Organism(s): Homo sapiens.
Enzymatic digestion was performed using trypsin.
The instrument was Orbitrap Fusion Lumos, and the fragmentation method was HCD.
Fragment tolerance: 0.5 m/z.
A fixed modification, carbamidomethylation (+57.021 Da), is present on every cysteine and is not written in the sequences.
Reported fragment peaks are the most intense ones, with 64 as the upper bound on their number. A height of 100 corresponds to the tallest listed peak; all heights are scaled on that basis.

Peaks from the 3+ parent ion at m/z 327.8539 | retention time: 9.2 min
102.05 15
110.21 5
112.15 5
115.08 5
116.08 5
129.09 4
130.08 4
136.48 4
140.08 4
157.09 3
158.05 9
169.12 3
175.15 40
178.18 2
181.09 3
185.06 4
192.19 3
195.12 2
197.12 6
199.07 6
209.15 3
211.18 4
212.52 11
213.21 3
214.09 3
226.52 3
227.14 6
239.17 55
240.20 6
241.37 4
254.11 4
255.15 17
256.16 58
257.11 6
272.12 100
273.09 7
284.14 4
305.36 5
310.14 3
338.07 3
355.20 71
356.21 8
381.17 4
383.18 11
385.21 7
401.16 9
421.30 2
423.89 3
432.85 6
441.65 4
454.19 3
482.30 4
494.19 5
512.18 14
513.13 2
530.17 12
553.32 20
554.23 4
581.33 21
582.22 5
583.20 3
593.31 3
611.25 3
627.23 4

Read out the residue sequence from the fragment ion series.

In neutral form, the 3+ precursor at m/z 327.8539 has a mass of 980.540 Da.

y ions read from the C-terminal end; the starting point is water plus a proton (19.018):
y1 175.15: +156.13 = R
y2 272.12: +96.97 = P
y3 401.16: +129.04 = E
y4 530.17: +129.01 = E
y5 627.23: +97.06 = P
From: last y ion; to: whole peptide (MH+); difference: 354.32 = a stretch that the mass alone does not identify

Beginning at a proton (1.007), read the b ions from the N-terminus:
b2 256.16: +255.15 = a gap that may be R + V (this step gives no order)
b3 355.20: +99.04 = V
b5 581.33: +226.13 = a gap that may be E + P, or L/I + L/I (this step gives no order)
From the final b ion to the full peptide (MH+, water subtracted): 382.21 = a stretch that the mass alone does not identify

That gives [255.15]VPEEPR; these steps do not settle the rest.

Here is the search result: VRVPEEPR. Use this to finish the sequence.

255.15 = VR (calculated 255.170)
Its calculated mass is 980.540 Da, and the precursor gives 980.540.

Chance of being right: 99%
Fragment assignments:
- y1-NH3, 158.05
- y1, 175.15
- b2-NH3, 239.17
- y2-NH3, 255.15
- b2, 256.16
- y2, 272.12
- b3, 355.20
- b3 isotope, 356.21
- y3-H2O, 383.18
- y3, 401.16
- y4-H2O, 512.18
- y4-H2O isotope, 513.13
- y4, 530.17
- a5, 553.32
- b5, 581.33
- b5 isotope, 582.22
- y5, 627.23